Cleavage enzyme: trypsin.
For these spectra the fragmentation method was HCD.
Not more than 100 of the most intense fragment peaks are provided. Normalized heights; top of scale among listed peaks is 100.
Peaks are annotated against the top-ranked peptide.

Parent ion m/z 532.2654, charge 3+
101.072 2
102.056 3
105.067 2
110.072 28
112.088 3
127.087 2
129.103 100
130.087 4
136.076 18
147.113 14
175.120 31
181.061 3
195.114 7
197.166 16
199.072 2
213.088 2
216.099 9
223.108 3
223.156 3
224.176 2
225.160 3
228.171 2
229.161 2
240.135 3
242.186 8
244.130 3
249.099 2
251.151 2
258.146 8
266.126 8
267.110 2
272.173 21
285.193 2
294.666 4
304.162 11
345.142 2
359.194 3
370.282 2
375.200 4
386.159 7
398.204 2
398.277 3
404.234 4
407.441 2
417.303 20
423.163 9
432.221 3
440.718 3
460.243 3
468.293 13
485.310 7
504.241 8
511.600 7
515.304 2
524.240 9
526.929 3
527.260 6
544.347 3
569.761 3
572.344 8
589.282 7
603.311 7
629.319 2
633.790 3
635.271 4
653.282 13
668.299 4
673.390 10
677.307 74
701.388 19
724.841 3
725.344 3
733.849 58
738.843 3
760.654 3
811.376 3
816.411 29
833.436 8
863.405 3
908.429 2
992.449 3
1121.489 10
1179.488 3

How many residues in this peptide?
A total of 12 residues.

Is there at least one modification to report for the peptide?
No, nothing to report.

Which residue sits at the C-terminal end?
Residue: arginine (R).

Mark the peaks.
immonium Q: 101.072
immonium E: 102.056
immonium R-NH3: 112.088
immonium Y: 136.076
y1: 175.120
b2-H2O: 224.176
b2-NH3: 225.160
b2: 242.186
y4++: 294.666
y2: 304.162
int SQE: 345.142
y3: 432.221
y6++: 440.718
b8++: 504.241
y8++: 569.761
y9++: 633.790
y10-H2O++: 668.299
y10++: 677.307
y11-H2O++: 724.841
y11-H2O++ isotope: 725.344
y11++: 733.849
y6-NH3: 863.405
y7-NH3: 992.449
y8-NH3: 1121.489

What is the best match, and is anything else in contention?
KLSQEEYERQER (confidence 0.99)

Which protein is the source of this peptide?
Transport and Golgi organization protein 1 homolog (MIA3, Q5JRA6, Homo sapiens), residues 1537 to 1548.

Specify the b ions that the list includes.
b2 and b8.

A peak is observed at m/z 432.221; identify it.
m/z 432.221 is labelled y3, which refers to the last 3 residues (QER), charge 1+.